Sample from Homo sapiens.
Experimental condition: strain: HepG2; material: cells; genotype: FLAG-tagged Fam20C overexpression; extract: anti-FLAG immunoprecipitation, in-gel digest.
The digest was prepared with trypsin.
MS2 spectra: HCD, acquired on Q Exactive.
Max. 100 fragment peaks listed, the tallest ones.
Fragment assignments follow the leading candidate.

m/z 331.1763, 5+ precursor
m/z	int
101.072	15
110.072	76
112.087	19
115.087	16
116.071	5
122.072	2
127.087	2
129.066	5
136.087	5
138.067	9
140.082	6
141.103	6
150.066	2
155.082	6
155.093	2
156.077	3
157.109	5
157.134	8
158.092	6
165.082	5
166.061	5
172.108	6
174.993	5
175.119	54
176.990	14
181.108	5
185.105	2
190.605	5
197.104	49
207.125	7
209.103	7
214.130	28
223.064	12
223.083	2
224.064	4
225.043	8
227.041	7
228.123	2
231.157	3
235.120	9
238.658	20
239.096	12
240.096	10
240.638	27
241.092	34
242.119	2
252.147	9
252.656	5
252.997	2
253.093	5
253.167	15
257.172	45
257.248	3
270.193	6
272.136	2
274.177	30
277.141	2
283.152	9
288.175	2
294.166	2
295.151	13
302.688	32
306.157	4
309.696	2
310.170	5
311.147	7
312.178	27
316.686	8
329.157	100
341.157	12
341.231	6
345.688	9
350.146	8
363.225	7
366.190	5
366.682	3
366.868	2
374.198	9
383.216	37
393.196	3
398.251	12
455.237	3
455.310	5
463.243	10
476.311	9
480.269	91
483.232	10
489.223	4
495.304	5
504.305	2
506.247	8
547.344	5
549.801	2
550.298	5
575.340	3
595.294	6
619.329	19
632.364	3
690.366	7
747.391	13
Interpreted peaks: 329.157 b3 | 480.269 y4 | 110.072 immonium H | 175.119 y1 | 197.104 b2-NH3 | 383.216 y3 | 214.130 b2 | 312.178 y2 | 240.638 y4^2+ | 112.087 immonium R-NH3 | 101.072 int. GA-CO | 295.151 y2-NH3 | 398.251 int. GALR | 483.232 b5 | 463.243 y4-NH3 | 235.120 int. PH | 350.146 int. PHD | 506.247 int. RPHD | 311.147 b3-H2O | 207.125 int. PH-CO | 209.103 int. AH | 595.294 y5 | 341.231 int. ALR | 155.082 int. PG | 158.092 y1-NH3 | 270.193 int. LR | 495.304 int. PGALR | 157.109 y1-H2O | 366.190 y3-NH3 | 181.108 int. AH-CO | 165.082 b3^2+ | 253.093 int. HD | 129.066 int. GA | 306.157 int. PAH | 455.237 a5 | 366.682 y6^2+ | 156.077 b3-H2O^2+ | 127.087 int. PG-CO | 272.136 int. RD | 277.141 y7^3+ | 366.868 y9^3+ | 242.119 b5^2+ | 294.166 y2-H2O | 504.305 int. LRPH | 549.801 y9^2+
Best candidate: GRDPGALRPHDPAHR
Probability: 0.99
Molecular formula: C69H110N28O20 | Calculated monoisotopic mass: 1650.8451 Da | Precursor error: -0.0 ppm | Bonds covered: 11 of 14 | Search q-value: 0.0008 | Source protein: Extracellular serine/threonine protein kinase FAM20C (FAM20C, Q8IXL6) | Precursor neutral mass: 1650.845 Da